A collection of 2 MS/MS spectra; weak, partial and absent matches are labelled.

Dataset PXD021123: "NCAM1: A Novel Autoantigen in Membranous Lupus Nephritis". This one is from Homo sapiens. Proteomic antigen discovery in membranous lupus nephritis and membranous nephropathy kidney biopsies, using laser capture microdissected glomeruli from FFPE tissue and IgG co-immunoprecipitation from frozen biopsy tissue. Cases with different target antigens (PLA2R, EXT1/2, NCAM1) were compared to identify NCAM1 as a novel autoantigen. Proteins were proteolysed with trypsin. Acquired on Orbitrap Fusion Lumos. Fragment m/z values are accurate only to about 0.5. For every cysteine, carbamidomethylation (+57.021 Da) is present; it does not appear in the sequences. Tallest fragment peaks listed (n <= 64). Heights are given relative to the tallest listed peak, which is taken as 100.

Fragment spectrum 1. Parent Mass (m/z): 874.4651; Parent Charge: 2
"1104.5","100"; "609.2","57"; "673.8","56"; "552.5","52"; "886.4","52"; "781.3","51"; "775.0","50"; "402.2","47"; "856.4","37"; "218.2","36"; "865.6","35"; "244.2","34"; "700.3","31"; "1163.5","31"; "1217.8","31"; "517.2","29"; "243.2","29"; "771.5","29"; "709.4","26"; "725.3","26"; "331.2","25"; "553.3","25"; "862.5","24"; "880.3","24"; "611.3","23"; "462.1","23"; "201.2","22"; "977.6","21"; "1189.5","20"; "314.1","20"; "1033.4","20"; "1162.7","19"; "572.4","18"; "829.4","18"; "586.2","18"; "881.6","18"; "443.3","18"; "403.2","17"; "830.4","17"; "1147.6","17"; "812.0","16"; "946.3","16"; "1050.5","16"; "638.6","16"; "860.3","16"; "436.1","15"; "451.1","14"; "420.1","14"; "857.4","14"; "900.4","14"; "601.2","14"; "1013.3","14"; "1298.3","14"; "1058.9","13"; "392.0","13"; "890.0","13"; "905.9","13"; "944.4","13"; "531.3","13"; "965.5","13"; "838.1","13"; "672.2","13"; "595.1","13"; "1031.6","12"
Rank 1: AQTK[+14.0157]EQADFAIEALAK
Reliability: 80%
Also possible: AQTK[+14.0157]EQADFALEALAK, probability 5%
The sequence fits with Ile and with Leu.
Ion assignments, assuming the first: 218.2: y2 | 331.2: y3 | 402.2: y4 | 403.2: y4 iso1 | 443.3: b4 | 517.2: b9++ | 531.3: y5 | 572.4: b5 | 609.2: b11++ | 673.8: b12++ | 700.3: b6 | 771.5: b7 | 775.0: y14++ | 862.5: y8 | 865.6: precursor-H2O++ | 886.4: b8 | 977.6: y9 | 1033.4: b9 | 1104.5: b10

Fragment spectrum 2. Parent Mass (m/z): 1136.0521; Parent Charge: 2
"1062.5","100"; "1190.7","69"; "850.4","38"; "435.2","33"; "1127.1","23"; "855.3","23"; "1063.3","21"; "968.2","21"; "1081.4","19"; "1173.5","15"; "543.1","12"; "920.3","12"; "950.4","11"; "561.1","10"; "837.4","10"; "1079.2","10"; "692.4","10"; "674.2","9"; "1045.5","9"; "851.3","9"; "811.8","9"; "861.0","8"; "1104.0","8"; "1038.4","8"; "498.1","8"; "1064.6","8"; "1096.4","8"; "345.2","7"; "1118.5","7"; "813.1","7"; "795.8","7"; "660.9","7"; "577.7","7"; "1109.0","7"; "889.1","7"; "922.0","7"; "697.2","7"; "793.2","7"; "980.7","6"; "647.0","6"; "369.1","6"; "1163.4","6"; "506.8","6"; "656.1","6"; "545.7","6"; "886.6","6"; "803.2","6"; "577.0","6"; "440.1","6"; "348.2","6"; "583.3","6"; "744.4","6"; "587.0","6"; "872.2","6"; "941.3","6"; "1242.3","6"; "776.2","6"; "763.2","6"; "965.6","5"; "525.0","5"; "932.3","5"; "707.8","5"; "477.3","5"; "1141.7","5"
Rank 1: GGETSEMYLIQPDSSVK[+14.0157]PYR
Reliability: 85%
From protein: Fibrinogen beta chain (FGB, P02675) | Order taken from the database: E3-T4, M7-Y8, S14-K17, P18-R20
Ion assignments: 345.2: b4 | 435.2: y3 | 543.1: b6-H2O | 561.1: b6 | 674.2: b7-H2O | 837.4: b8-H2O | 850.4: y7 | 851.3: y7 iso1 | 855.3: b8 | 920.3: y15++ | 950.4: b9-H2O | 965.6: y8 | 968.2: b9 | 1045.5: y9-NH3 | 1062.5: y9 | 1079.2: y18++ | 1081.4: b10 | 1127.1: precursor-H2O++ | 1173.5: y10-NH3 | 1190.7: y10